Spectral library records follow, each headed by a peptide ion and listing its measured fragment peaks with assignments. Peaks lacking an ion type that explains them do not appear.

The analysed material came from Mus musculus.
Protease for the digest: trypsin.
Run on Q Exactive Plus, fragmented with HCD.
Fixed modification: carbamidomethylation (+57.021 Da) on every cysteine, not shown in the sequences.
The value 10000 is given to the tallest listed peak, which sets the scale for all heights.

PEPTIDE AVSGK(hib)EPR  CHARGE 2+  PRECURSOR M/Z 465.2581
117.067, 139 SG-CO internal
143.118, 6772 a2
145.061, 172 SG internal
158.093, 176 y1-NH3
171.113, 1637 b2
175.119, 462 y1
187.109, 106 VS internal
255.146, 1206 y2-NH3
258.145, 153 b3
272.173, 3550 y2
299.173, 119 y4-H2O++
308.178, 186 y4++
336.689, 127 y5++
341.182, 255 SGK(hib)-H2O internal
344.184, 109 K(hib)E internal
359.193, 784 SGK(hib) internal
371.201, 126 y6-H2O++
383.204, 144 y3-H2O
384.193, 122 y3-NH3
401.214, 694 y3
488.238, 254 SGK(hib)E internal
615.350, 530 y4
672.370, 1692 y5
741.391, 471 y6-H2O
759.402, 10000 y6
858.471, 180 y7
Assignment confidence: 90%

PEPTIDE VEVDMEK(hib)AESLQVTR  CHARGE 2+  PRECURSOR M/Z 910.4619
101.071, 360 immonium Q
102.055, 388 immonium E
104.053, 681 immonium M
158.093, 250 y1-NH3
175.120, 1960 y1
201.124, 4741 a2
211.109, 374 b2-H2O
215.103, 401 VD internal
219.080, 580 DM-CO internal
228.135, 266 QV internal
229.119, 7637 b2
233.097, 271 ME-CO internal
242.149, 331 LQ internal
247.076, 933 DM internal
261.091, 735 ME internal
276.168, 1604 y2
286.178, 320 K(hib)A internal
326.135, 438 EVD-H2O internal
326.172, 853 EK(hib)-H2O internal
328.187, 476 b3
329.184, 417 SLQ internal
344.146, 540 EVD internal
344.185, 447 EK(hib) internal
346.146, 416 VDM internal
375.237, 1254 y3
376.118, 776 DME internal
415.222, 451 a4
443.212, 1473 b4
475.189, 739 EVDM internal
486.264, 291 y4-NH3
503.295, 1798 y4
574.262, 304 b5
590.253, 536 DMEK(hib) internal
616.381, 1145 y5
703.413, 4321 y6
814.447, 443 y7-H2O
832.455, 4771 y7
885.480, 411 y8-H2O
886.470, 504 y8-NH3
903.493, 10000 y8
1099.621, 823 y9-H2O
1117.625, 6470 y9
1228.647, 701 y10-H2O
1246.666, 4331 y10
1377.706, 2435 y11
1492.732, 2783 y12
Assignment confidence: 90%

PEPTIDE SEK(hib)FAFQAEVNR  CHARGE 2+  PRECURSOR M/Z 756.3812
101.071, 257 immonium Q
102.055, 218 immonium E
120.081, 1238 immonium F
158.093, 240 y1-NH3
175.119, 2197 y1
189.088, 1434 a2
191.118, 280 FA-CO internal
201.089, 202 AE internal
217.082, 761 b2
219.115, 602 FA internal
272.135, 896 y2-NH3
276.135, 505 FQ internal
289.163, 974 y2
326.171, 969 EK(hib)-H2O internal
329.147, 228 QAE internal
334.214, 2271 K(hib)F-CO internal
344.181, 283 EK(hib) internal
347.174, 513 AFQ internal
362.209, 652 K(hib)F internal
366.180, 208 FAF internal
371.208, 246 y3-NH3
388.230, 1897 y3
403.218, 258 a3
413.204, 1120 b3-H2O
431.215, 5400 b3
433.249, 1199 K(hib)FA internal
491.249, 217 EK(hib)F internal
499.262, 249 y4-H2O
517.276, 1128 y4
560.270, 286 b4-H2O
571.281, 313 y5-NH3
578.283, 214 b4
588.312, 2810 y5
649.318, 282 b5
698.363, 550 y6-H2O
699.349, 793 y6-NH3
716.371, 3110 y6
863.440, 6553 y7
916.465, 304 y8-H2O
917.453, 592 y8-NH3
934.477, 10000 y8
1064.518, 378 y9-NH3
1081.546, 9067 y9
1295.675, 1241 y10
Assignment confidence: 90%

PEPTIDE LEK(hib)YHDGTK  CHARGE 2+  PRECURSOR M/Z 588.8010
102.055, 5772 immonium E
110.072, 8509 immonium H
129.103, 8448 y1-H2O
130.086, 4765 y1-NH3
136.076, 3315 immonium Y
147.113, 6574 y1
215.140, 9616 a2
243.134, 2054 b2
248.162, 2517 y2
305.183, 5362 y3
402.204, 1634 y4-H2O
420.208, 10000 y4
457.268, 3636 b3
467.735, 1448 y7++
515.263, 3320 K(hib)YH internal
523.253, 3088 y8-H2O++
539.264, 3466 y5-H2O
557.268, 9486 y5
702.322, 2347 y6-H2O
720.329, 8187 y6
757.386, 1603 b5
916.459, 1761 y7-H2O
934.467, 5009 y7
1045.505, 1787 y8-H2O
1046.485, 2262 y8-NH3
1063.515, 2947 y8
Assignment confidence: 90%